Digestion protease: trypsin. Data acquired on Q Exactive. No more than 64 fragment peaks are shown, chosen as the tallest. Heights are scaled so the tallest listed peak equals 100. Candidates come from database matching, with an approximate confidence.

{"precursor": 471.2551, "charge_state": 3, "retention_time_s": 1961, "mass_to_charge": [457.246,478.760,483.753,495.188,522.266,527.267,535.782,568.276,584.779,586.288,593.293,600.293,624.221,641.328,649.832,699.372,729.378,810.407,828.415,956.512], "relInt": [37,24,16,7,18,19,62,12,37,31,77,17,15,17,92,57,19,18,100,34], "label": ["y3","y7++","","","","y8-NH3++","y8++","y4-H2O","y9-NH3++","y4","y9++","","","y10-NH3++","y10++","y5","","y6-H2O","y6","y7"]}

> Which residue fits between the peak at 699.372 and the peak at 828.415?
The distance between the peaks is 129.043, which fits the residue mass of glutamate (E), 129.043.

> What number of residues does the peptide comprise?
It contains 11 residues.

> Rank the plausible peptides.
ILDNKELEFYK [confident]